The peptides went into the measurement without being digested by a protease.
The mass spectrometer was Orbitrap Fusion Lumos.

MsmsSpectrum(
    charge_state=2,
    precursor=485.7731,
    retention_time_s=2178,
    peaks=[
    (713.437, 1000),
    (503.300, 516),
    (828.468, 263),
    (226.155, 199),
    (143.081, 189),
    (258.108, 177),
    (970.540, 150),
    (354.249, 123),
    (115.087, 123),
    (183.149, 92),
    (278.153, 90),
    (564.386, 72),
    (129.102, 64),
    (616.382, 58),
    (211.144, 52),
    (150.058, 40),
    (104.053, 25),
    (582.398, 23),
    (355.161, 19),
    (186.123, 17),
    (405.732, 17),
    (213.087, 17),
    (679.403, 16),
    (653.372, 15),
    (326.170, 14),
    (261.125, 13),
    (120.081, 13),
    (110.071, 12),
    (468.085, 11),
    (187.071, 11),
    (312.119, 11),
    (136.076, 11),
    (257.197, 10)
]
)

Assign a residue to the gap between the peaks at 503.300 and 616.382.
That is a gap of 113.082, so it matches leucine or isoleucine (L/I) (residue mass 113.084).

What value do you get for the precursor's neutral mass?
969.532 Da; that is (m/z − 1.00728) times 2.

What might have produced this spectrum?
AADPLPKKM 99%

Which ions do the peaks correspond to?
104.053 M immonium
115.087 a2
143.081 b2
150.058 y1
183.149 internal-PL-CO
187.071 internal-AD
211.144 internal-PL
213.087 internal-DP
226.155 internal-PK
257.197 internal-KK
258.108 b3
261.125 y2-NH3
278.153 y2
326.170 internal-DPL
354.249 internal-PKK
355.161 b4
405.732 y7-H2O++
503.300 y4
564.386 internal-PLPKK
616.382 y5
713.437 y6
828.468 y7
970.540 precursor

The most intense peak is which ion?
m/z 713.437: y6, the last 6 residues (PLPKKM), charge 1+.

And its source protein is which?
Pecanex-like protein 2 (PCNX2, A6NKB5), residues 1079 to 1087.